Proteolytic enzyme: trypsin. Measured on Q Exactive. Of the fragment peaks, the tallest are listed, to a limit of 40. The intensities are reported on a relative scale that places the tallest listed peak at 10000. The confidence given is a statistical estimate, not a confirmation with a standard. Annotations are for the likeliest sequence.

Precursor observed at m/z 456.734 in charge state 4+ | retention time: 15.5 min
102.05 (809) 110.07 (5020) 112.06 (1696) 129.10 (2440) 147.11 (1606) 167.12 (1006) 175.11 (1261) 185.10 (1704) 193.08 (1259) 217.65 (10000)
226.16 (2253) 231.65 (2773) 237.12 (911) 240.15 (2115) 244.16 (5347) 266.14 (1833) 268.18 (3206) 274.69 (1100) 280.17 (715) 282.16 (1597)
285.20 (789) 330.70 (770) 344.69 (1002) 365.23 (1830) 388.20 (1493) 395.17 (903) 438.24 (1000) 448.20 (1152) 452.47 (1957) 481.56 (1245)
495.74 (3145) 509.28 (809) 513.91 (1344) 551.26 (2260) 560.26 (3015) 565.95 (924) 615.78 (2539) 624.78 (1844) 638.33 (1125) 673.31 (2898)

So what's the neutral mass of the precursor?
A neutral mass of 1822.907 Da follows from (m/z − 1.00728) × 4.

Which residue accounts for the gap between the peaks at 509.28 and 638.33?
The distance between the peaks is 129.05, which fits the residue mass of glutamate (E), 129.04.

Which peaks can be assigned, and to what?
- 147.11: y(1)
- 244.16: y(2)
- 509.28: y(4)
- 638.33: y(5)
- 388.20: y(6)²⁺
- 495.74: y(9)²⁺
- 560.26: y(10)²⁺
- 624.78: y(11)²⁺
- 673.31: y(12)²⁺
- 481.56: y(13)³⁺
- 513.91: y(14)³⁺
- 565.95: y(15)³⁺
- 285.20: b(2)
- 240.15: b(4)²⁺
- 129.10: y(1)-H2O
- 226.16: y(2)-H2O
- 551.26: y(10)-H2O²⁺
- 615.78: y(11)-H2O²⁺
- 268.18: b(2)-NH3
- 365.23: b(3)-NH3
- 231.65: b(4)-NH3²⁺
- 280.17: b(5)-NH3²⁺
- 344.69: b(6)-NH3²⁺
- 395.17: int. EHQ
- 102.05: immonium E
- 110.07: immonium H

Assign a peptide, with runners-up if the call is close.
KRPPPEEGSAHEHQPK
Probability: 0.99

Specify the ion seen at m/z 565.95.
The signal at m/z 565.95 is annotated y(15)³⁺: the last 15 residues (RPPPEEGSAHEHQPK), charge 3+.